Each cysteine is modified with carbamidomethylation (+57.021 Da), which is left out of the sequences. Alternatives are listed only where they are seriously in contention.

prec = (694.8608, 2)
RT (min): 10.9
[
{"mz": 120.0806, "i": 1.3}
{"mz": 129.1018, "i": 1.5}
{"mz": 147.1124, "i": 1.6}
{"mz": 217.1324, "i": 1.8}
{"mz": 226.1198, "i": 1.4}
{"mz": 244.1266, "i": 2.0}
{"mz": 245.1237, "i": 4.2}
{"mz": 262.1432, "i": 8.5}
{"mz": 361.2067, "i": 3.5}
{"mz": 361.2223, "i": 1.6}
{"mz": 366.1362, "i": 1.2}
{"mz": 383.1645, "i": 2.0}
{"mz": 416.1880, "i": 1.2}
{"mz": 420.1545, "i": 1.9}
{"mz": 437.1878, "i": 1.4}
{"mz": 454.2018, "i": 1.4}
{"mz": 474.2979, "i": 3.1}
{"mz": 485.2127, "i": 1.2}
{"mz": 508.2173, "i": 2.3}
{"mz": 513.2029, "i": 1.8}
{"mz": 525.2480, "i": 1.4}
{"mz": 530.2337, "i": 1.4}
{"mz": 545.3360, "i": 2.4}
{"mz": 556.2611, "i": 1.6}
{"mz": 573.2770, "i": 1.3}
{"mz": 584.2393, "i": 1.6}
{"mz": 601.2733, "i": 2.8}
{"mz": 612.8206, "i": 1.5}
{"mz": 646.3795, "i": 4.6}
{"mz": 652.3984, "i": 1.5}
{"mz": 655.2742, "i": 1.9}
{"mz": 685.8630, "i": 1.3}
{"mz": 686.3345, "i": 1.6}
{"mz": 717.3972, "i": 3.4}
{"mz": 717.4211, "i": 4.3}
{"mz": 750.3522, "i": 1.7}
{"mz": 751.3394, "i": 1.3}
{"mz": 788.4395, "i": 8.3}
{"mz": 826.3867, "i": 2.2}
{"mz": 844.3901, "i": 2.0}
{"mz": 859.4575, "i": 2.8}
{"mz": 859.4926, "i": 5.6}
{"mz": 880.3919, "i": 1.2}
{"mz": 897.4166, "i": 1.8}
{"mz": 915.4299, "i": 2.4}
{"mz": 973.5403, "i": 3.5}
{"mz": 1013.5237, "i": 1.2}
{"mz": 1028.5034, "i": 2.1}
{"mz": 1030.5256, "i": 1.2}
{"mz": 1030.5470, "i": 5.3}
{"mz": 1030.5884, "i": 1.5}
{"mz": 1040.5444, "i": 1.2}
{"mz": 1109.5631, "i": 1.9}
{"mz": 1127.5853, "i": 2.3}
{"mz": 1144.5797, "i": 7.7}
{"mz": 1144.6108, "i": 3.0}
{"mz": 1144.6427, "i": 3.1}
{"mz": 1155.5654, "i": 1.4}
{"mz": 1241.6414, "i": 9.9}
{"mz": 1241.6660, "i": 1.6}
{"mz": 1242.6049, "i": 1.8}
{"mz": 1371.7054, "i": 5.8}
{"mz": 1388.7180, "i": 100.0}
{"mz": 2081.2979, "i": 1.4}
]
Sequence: FPNGNAAATALVDK
Probability correct: 99%
Mods: none
Chemical formula: C61H97N17O20
Precursor error: -1.8 ppm
Explained intensity: 80%
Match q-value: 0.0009
Precursor neutral mass: 1387.707 Da
Matched peaks:
[
{"mz": 120.0806, "i": 1.3} (imm. F)
{"mz": 129.1018, "i": 1.5} (y1-H2O)
{"mz": 147.1124, "i": 1.6} (y1)
{"mz": 217.1324, "i": 1.8} (a2)
{"mz": 226.1198, "i": 1.4} (?)
{"mz": 244.1266, "i": 2.0} (y2-H2O)
{"mz": 245.1237, "i": 4.2} (b2)
{"mz": 262.1432, "i": 8.5} (y2)
{"mz": 361.2067, "i": 3.5} (y3)
{"mz": 361.2223, "i": 1.6} (?)
{"mz": 366.1362, "i": 1.2} (?)
{"mz": 383.1645, "i": 2.0} (int. PNGN)
{"mz": 416.1880, "i": 1.2} (b4)
{"mz": 420.1545, "i": 1.9} (?)
{"mz": 437.1878, "i": 1.4} (?)
{"mz": 454.2018, "i": 1.4} (int. PNGNA)
{"mz": 474.2979, "i": 3.1} (y4)
{"mz": 485.2127, "i": 1.2} (?)
{"mz": 508.2173, "i": 2.3} (?)
{"mz": 513.2029, "i": 1.8} (b5-NH3)
{"mz": 525.2480, "i": 1.4} (?)
{"mz": 530.2337, "i": 1.4} (b5)
{"mz": 545.3360, "i": 2.4} (y5)
{"mz": 556.2611, "i": 1.6} (?)
{"mz": 573.2770, "i": 1.3} (a6)
{"mz": 584.2393, "i": 1.6} (b6-NH3)
{"mz": 601.2733, "i": 2.8} (b6)
{"mz": 612.8206, "i": 1.5} (y13-NH3^2)
{"mz": 646.3795, "i": 4.6} (y6)
{"mz": 652.3984, "i": 1.5} (?)
{"mz": 655.2742, "i": 1.9} (b7-NH3)
{"mz": 685.8630, "i": 1.3} (prec-H2O^2)
{"mz": 686.3345, "i": 1.6} (?)
{"mz": 717.3972, "i": 3.4} (?)
{"mz": 717.4211, "i": 4.3} (y7)
{"mz": 750.3522, "i": 1.7} (?)
{"mz": 751.3394, "i": 1.3} (?)
{"mz": 788.4395, "i": 8.3} (y8)
{"mz": 826.3867, "i": 2.2} (b9-H2O)
{"mz": 844.3901, "i": 2.0} (b9)
{"mz": 859.4575, "i": 2.8} (?)
{"mz": 859.4926, "i": 5.6} (y9)
{"mz": 880.3919, "i": 1.2} (?)
{"mz": 897.4166, "i": 1.8} (b10-H2O)
{"mz": 915.4299, "i": 2.4} (b10)
{"mz": 973.5403, "i": 3.5} (y10)
{"mz": 1013.5237, "i": 1.2} (y11-NH3)
{"mz": 1028.5034, "i": 2.1} (b11)
{"mz": 1030.5256, "i": 1.2} (?)
{"mz": 1030.5470, "i": 5.3} (y11)
{"mz": 1030.5884, "i": 1.5} (?)
{"mz": 1040.5444, "i": 1.2} (?)
{"mz": 1109.5631, "i": 1.9} (b12-H2O)
{"mz": 1127.5853, "i": 2.3} (b12)
{"mz": 1144.5797, "i": 7.7} (?)
{"mz": 1144.6108, "i": 3.0} (y12)
{"mz": 1144.6427, "i": 3.1} (?)
{"mz": 1155.5654, "i": 1.4} (?)
{"mz": 1241.6414, "i": 9.9} (y13)
{"mz": 1241.6660, "i": 1.6} (?)
{"mz": 1242.6049, "i": 1.8} (b13)
{"mz": 1371.7054, "i": 5.8} (?)
{"mz": 1388.7180, "i": 100.0} (prec)
{"mz": 2081.2979, "i": 1.4} (?)
]

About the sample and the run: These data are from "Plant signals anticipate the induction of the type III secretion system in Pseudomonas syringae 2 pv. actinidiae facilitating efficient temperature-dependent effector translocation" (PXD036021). The analysed material came from Pseudomonas syringae. The proteins were cleaved with trypsin. MS/MS acquired on TripleTOF 5600.